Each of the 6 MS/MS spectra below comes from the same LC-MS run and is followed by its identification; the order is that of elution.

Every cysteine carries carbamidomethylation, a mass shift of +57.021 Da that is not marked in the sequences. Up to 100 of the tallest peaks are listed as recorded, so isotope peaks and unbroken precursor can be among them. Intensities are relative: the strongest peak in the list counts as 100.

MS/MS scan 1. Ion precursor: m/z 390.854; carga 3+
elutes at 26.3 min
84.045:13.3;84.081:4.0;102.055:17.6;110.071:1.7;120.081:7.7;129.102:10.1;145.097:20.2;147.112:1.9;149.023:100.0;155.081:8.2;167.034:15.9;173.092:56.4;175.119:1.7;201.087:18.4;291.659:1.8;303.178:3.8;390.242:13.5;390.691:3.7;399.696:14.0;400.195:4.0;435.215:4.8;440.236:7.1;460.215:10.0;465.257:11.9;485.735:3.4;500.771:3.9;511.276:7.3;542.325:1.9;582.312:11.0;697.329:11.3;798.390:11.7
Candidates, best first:
#1 AETATDAAHQR (prob. 99%)
Labelled peaks:
* 173.092 = a2
* 201.087 = b2
* 102.055 = imm E
* 399.696 = y7++
* 84.045 = imm E-H2O
* 798.390 = y7
* 582.312 = y5
* 511.276 = y4
* 440.236 = y3
* 435.215 = y8++
* 400.195 = y7++ iso1
* 303.178 = y2
* 485.735 = y9++
* 291.659 = y5++
* 110.071 = imm H
* 175.119 = y1

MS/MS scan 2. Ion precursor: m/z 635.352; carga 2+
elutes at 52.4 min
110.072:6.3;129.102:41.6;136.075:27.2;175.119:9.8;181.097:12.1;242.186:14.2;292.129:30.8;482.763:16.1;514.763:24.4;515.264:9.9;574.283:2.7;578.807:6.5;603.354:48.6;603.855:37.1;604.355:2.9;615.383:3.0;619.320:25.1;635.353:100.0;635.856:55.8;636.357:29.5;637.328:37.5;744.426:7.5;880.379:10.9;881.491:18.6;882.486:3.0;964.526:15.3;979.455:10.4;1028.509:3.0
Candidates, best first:
#1 LKM(+15.99)HELEVVR (prob. 99%)
Labelled peaks:
* 635.353 = prec++
* 635.856 = prec++ iso1
* 603.354 = prec-CH4SO++
* 603.855 = prec-CH4SO++ iso1
* 636.357 = prec++ iso2
* 514.763 = y8++
* 881.491 = y7
* 482.763 = y8-CH4SO++
* 964.526 = y8-CH4SO
* 242.186 = b2
* 515.264 = y8++ iso1
* 175.119 = y1
* 744.426 = y6
* 578.807 = y9++
* 110.072 = imm H
* 1028.509 = y8
* 882.486 = y7 iso1
* 615.383 = y5
* 604.355 = prec-CH4SO++ iso2

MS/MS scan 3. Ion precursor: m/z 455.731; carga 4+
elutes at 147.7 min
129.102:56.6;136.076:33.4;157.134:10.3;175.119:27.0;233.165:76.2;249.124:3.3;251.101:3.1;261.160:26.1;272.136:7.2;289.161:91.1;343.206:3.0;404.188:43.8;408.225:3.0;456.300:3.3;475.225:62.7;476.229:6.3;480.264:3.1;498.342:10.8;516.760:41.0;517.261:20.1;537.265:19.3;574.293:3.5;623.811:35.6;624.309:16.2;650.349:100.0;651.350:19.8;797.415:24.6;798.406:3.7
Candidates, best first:
#1 YDKLHLFDVDVADNR (prob. 90%)
Labelled peaks:
* 289.161 = y2
* 233.165 = internal LF-CO
* 475.225 = y4
* 404.188 = y3
* 516.760 = b8++
* 623.811 = b10++
* 136.076 = imm Y
* 175.119 = y1
* 261.160 = internal LF
* 517.261 = b8++ iso1
* 624.309 = b10++ iso1
* 272.136 = y2-NH3
* 476.229 = y4 iso1
* 574.293 = y5
* 251.101 = a2

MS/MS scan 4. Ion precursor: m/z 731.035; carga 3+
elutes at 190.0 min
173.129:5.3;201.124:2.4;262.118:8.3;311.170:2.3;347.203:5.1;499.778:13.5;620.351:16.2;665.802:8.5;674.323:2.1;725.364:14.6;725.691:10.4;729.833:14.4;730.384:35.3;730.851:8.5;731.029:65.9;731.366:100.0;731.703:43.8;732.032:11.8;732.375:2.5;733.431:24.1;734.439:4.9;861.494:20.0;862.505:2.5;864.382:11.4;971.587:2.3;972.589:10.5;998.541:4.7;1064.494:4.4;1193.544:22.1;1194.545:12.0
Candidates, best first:
#1 NIRSDYDSLEHQLALFNR (prob. 90%)
Labelled peaks:
* 731.366 = prec+++ iso1
* 731.029 = prec+++
* 731.703 = prec+++ iso2
* 733.431 = y6
* 1193.544 = b10
* 861.494 = y7
* 620.351 = y5
* 725.364 = prec-NH3+++
* 499.778 = y8++
* 1194.545 = b10 iso1
* 732.032 = prec+++ iso3
* 864.382 = b7
* 665.802 = b11++
* 262.118 = internal FN
* 173.129 = internal SL-CO
* 734.439 = y6 iso1
* 998.541 = y8
* 1064.494 = b9
* 862.505 = y7 iso1
* 201.124 = internal SL

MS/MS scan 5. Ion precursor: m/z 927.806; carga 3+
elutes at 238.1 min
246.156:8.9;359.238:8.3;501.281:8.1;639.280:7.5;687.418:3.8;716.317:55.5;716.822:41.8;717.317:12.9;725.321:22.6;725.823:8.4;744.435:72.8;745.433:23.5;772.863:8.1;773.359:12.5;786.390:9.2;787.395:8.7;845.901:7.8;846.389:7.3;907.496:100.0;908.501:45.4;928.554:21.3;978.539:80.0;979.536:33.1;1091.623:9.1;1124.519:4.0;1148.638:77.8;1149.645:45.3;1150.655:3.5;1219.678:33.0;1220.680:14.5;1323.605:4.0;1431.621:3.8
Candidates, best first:
#1 NPFHPFSSFDTATLAGLAYGQTVLAR (prob. 90%)
Labelled peaks:
* 907.496 = y8
* 978.539 = y9
* 1148.638 = y11
* 744.435 = y7
* 716.317 = b13-H2O++
* 908.501 = y8 iso1
* 1149.645 = y11 iso1
* 716.822 = b13-H2O++ iso1
* 979.536 = y9 iso1
* 1219.678 = y12
* 745.433 = y7 iso1
* 725.321 = b13++
* 1220.680 = y12 iso1
* 773.359 = b14-NH3++
* 1091.623 = y10
* 246.156 = y2
* 725.823 = b13++ iso1
* 359.238 = y3
* 772.863 = b14-H2O++
* 845.901 = b16++
* 639.280 = b11++
* 687.418 = y6
* 1431.621 = b13-H2O
* 1150.655 = y11 iso2

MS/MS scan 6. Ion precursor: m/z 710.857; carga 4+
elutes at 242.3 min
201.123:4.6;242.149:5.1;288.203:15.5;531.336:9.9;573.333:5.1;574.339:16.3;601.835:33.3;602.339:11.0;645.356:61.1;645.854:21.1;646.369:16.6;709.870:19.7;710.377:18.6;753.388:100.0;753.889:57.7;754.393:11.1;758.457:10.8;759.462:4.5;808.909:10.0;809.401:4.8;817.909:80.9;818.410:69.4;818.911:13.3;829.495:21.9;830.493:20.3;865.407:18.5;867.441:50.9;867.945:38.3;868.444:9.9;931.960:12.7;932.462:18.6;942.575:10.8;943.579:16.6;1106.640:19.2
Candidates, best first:
#1 FAGIDVFDIEVESESPQAFIDTVRR (prob. 90%)
Labelled peaks:
* 753.388 = y13++
* 817.909 = y14++
* 818.410 = y14++ iso1
* 645.356 = y11++
* 753.889 = y13++ iso1
* 867.441 = y15++
* 867.945 = y15++ iso1
* 601.835 = y10++
* 645.854 = y11++ iso1
* 932.462 = y16++ iso1
* 865.407 = b8
* 646.369 = y5
* 818.911 = y14++ iso2
* 931.960 = y16++
* 754.393 = y13++ iso2
* 602.339 = y10++ iso1
* 808.909 = y14-H2O++
* 531.336 = y4
* 868.444 = y15++ iso2
* 242.149 = internal AGI
* 809.401 = y14-NH3++
* 201.123 = internal TV

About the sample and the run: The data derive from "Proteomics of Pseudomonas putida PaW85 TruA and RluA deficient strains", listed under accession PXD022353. Species of origin: Pseudomonas putida KT2440. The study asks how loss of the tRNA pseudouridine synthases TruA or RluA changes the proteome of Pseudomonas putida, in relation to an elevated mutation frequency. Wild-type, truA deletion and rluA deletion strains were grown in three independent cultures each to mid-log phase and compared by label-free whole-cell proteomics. Recorded for this sample: strain: PaW85 (KT2440 isogenic); material: whole cells; genotype: wild type; medium: M9 glucose + casamino acids; time: mid-log phase. The proteins were cleaved with trypsin. Spectra were acquired on LTQ Orbitrap XL.